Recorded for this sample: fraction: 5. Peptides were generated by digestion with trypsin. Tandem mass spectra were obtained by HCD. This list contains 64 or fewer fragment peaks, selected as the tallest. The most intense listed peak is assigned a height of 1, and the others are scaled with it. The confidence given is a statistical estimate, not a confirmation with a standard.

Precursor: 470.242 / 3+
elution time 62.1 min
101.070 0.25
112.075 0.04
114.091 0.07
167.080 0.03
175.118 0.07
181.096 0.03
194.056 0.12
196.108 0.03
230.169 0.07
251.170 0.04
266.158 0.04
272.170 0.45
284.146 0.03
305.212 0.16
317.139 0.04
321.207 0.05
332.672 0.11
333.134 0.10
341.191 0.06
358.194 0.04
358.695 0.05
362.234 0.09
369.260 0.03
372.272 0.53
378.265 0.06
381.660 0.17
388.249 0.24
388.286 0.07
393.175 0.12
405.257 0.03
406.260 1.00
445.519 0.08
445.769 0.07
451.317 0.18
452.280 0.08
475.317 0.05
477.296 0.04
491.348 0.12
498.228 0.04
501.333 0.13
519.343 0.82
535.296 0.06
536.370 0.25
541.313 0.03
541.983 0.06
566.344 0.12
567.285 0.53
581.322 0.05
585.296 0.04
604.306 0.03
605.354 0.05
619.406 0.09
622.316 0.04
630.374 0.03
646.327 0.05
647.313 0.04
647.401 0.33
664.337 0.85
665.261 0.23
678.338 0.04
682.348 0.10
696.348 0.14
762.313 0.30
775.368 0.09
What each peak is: 101.07 Imm-Q, 175.12 y1, 272.17 y2, 284.15 y5-98^2, 305.21 intact tag, 332.67 y6-98^2, 333.13 y5^2, 341.19 y3-98, 378.27 a1, 381.66 y6^2, 406.26 b1, 491.35 a2, 501.33 b2-18, 519.34 b2, 567.29 y5-98, 619.41 a3, 630.37 b3-17, 647.40 b3, 664.34 y6-98, 665.26 y5, 762.31 y6
Match: [TMTpro]-TLQPPES[Phospho]PR [99%]
Share of listed intensity explained: 63% | Observed mass: 1407.704 Da | Residues whose order the peaks leave open: P5-S7